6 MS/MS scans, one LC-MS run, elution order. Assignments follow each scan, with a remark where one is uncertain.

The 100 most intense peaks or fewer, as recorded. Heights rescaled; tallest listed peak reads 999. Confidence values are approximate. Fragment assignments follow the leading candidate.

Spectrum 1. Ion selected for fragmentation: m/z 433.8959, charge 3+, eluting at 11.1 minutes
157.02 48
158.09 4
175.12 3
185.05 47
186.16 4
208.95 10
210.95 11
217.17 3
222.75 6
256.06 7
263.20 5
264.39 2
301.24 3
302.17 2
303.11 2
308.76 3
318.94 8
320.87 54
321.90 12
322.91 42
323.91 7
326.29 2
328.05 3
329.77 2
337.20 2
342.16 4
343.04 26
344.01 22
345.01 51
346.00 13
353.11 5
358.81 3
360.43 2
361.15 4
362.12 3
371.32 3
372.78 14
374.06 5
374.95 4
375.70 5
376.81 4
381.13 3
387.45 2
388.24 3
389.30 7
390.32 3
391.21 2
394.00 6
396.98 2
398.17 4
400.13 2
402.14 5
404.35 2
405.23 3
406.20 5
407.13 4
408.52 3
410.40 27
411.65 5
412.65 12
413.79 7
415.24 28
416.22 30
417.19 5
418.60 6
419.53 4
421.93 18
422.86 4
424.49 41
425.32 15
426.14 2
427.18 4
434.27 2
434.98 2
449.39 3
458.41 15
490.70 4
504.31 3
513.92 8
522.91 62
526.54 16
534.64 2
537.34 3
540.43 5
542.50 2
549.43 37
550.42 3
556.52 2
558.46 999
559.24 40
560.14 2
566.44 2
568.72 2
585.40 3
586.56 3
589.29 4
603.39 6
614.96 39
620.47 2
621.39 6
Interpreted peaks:
157.02,a2
185.05,b2
410.40,y10(3+)
522.91,y8(2+)
558.46,y9(2+)
614.96,y10(2+)
Peptide: ALAEEM[Oxidation]HLNKK - 0.75; else other - 0.25

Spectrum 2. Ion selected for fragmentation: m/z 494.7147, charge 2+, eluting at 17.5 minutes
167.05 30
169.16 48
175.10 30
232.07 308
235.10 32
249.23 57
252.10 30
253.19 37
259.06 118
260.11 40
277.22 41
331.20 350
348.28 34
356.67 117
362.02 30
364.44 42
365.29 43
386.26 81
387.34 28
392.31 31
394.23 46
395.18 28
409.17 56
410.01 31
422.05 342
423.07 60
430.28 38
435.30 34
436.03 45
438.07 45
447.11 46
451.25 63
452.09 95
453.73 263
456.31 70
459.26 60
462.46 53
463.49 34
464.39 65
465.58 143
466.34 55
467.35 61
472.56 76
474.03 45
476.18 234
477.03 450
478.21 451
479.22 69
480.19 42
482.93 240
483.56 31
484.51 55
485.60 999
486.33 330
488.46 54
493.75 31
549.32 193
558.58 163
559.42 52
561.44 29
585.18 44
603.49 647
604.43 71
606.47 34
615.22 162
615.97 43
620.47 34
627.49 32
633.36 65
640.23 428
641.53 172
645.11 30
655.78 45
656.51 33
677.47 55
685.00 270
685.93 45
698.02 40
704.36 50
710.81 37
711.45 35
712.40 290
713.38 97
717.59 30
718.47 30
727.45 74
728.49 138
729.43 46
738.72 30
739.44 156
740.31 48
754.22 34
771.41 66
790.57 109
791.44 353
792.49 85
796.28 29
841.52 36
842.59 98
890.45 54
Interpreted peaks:
175.10,y1
232.07,y2
259.06,b2-H2O
277.22,b2
331.20,y3
356.67,y6(2+)
422.05,b3-H2O
423.07,b3-H2O isotope
478.21,y4
479.22,y4 isotope
485.60,precursor-H2O(2+)
549.32,y5
640.23,b5-H2O
712.40,y6
713.38,y6 isotope
796.28,b7-H2O
Peptide: EM[Oxidation]YAM[Oxidation]VGR - 0.98
Mass error: -0.5 ppm; Matched intensity: 36%

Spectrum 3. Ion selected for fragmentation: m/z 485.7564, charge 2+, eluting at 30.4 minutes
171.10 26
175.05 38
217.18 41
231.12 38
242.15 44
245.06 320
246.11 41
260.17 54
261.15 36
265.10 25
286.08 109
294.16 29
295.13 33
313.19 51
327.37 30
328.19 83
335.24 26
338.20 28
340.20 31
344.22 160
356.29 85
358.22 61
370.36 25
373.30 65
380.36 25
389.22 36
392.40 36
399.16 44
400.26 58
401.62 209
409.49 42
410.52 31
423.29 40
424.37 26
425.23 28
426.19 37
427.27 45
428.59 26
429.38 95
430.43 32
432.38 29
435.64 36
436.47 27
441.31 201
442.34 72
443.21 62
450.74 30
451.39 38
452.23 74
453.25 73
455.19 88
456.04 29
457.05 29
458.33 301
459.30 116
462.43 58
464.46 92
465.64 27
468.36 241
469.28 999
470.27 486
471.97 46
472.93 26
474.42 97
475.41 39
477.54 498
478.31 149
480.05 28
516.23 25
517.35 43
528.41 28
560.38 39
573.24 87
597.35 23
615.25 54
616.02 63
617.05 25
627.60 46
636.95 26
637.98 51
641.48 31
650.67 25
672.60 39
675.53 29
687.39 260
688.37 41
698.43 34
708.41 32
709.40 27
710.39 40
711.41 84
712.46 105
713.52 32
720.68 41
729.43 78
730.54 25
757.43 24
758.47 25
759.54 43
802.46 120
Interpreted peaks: no assignments
Peptide: unassigned

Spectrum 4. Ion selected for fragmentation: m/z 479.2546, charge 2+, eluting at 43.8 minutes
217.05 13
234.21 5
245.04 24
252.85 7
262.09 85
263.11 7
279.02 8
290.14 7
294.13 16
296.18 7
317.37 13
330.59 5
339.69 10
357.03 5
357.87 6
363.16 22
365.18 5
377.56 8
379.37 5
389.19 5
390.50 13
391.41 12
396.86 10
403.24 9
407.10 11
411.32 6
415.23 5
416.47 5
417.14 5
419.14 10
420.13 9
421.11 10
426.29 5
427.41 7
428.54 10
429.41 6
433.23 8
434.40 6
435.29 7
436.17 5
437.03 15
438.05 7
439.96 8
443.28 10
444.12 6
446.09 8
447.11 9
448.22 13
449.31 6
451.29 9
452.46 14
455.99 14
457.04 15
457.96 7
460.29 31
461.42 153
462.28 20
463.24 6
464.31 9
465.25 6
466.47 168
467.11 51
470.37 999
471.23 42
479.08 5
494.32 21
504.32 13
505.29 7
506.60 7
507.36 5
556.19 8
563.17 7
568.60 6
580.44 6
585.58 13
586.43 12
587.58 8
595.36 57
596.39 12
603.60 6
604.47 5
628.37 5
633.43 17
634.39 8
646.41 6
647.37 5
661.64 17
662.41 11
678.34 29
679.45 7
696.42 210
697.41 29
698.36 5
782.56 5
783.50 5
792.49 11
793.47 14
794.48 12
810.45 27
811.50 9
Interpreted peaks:
245.04,b2-NH3
262.09,b2
363.16,b3
470.37,precursor-H2O(2+)
494.32,y4
595.36,y5
596.39,y5 isotope
678.34,y6-H2O
679.45,y6-H2O isotope
696.42,y6
697.41,y6 isotope
810.45,y7
811.50,y7 isotope
Peptide: FNTTSLFK - 0.95
Mass error: -2.2 ppm; Matched intensity: 57%

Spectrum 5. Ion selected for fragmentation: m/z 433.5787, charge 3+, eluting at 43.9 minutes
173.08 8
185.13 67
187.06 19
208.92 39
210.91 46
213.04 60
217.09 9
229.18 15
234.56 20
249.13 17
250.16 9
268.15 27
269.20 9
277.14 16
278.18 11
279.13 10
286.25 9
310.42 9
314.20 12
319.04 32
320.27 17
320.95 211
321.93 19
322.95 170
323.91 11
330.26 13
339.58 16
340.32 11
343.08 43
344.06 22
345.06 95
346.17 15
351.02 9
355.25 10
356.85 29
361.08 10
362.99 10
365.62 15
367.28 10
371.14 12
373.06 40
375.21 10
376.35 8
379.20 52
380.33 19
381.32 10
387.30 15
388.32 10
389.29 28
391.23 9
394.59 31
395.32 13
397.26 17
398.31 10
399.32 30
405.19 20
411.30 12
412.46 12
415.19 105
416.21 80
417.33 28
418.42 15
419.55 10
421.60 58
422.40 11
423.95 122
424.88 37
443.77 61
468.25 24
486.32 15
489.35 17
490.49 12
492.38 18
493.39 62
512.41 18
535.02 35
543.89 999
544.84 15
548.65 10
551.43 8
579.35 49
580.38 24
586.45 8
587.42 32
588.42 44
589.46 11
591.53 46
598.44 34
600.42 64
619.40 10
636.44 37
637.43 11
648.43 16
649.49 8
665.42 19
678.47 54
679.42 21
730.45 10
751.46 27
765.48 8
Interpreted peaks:
185.13,a2
213.04,b2
415.19,y7(2+)
443.77,y8(2+)
468.25,y4
493.39,y9(2+)
543.89,y10(2+)
600.42,y11(2+)
Peptide: VITVGVFDGVHR - 0.98
Mass error: +0.0 ppm; Matched intensity: 38%

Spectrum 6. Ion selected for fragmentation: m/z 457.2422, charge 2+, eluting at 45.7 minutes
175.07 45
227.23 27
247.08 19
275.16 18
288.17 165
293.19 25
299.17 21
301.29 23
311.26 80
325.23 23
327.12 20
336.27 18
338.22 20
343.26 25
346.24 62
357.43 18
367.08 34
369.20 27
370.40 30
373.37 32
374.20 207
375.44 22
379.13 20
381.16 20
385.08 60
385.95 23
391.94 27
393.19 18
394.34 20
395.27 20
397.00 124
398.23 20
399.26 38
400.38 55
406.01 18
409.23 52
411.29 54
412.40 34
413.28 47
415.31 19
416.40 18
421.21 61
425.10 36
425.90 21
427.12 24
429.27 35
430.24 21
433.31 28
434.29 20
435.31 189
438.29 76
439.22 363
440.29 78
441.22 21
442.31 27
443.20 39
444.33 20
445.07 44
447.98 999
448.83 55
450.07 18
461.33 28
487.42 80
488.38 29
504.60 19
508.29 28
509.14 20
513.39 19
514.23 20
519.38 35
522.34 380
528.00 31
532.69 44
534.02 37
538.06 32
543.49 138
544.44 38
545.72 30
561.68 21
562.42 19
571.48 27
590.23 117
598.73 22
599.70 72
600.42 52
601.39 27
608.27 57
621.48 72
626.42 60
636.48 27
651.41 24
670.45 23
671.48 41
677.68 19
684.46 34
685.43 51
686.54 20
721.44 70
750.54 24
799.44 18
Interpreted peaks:
175.07,y1
288.17,y2
293.19,b2
311.26,y5(2+)
374.20,b3-H2O
435.31,y3
447.98,precursor-H2O(2+)
461.33,b4-H2O
522.34,y4
608.27,b5-H2O
621.48,y5
626.42,b5
721.44,b6-H2O
Peptide: EYVSFLR - 0.85; else other - 0.15
Mass error: -0.7 ppm; Matched intensity: 42%

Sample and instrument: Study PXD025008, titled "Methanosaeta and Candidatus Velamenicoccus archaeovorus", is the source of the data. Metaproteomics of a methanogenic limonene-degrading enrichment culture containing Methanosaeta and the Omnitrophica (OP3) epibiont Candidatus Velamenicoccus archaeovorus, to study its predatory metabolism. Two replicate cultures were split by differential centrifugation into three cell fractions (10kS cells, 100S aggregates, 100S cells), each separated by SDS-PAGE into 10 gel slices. Recorded for this sample: run type: fraction series; organism: Methanosaeta and Candidatus Velamenicoccus archaeovorus (enrichment culture); material: cells; medium: methanogenic medium with limonene as carbon source; extract: 10 000 S pellet (10kS cells); fraction: gel slice 01. Peptides were generated by digestion with trypsin. Fragmentation was carried out by CID, with LTQ Orbitrap Velos as the instrument. Fragment tolerance: 0.5 m/z.